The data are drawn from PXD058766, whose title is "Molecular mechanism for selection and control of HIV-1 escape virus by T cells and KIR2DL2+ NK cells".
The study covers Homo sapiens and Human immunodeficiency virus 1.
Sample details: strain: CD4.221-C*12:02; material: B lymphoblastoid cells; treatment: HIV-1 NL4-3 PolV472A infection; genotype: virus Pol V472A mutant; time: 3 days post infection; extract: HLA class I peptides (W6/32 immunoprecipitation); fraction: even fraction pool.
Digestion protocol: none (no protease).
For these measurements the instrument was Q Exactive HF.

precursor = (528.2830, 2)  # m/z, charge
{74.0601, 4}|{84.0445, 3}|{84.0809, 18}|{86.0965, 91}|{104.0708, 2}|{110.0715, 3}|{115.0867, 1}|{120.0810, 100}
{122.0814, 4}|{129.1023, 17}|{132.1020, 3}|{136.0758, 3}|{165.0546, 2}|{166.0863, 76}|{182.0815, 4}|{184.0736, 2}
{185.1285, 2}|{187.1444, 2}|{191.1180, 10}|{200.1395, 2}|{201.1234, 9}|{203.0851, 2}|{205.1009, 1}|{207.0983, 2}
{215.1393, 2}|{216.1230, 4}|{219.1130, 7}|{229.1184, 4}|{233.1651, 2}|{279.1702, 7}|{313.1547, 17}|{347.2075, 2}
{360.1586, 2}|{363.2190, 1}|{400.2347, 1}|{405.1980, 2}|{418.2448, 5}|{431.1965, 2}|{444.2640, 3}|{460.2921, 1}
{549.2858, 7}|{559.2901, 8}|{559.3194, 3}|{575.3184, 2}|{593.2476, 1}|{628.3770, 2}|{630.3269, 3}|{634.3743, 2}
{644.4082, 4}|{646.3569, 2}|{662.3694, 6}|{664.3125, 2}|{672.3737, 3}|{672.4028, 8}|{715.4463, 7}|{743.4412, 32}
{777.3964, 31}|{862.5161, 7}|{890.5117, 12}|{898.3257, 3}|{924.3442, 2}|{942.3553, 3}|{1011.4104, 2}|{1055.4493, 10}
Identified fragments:
- 166.09: y1 +F
- 279.17: y2 +I
- 219.11: b2 +FA
- 347.21: b3 +K
- 418.24: b4 +A
- 549.29: b5 +M
- 662.37: b6 +I
- 777.40: b7 +D
- 400.23: b4-H2O
- 191.12: a2
- 634.37: a6
- 200.14: int. AK
- 201.12: int. ID-CO
- 203.09: int. AM
- 229.12: int. ID
- 360.16: int. MID
- 431.20: int. AMID
- 444.26: int. KAMI
- 84.08: imm. K-NH3
- 86.10: imm. L/I
- 120.08: imm. F
First choice: FAKAMIDIF
Chance of being right: 0.99
Formula: C51H78N10O12S; Calculated mass: 1054.5521 Da; Error: -0.7 ppm; Explained intensity: 66%; Bonds covered: 7 of 8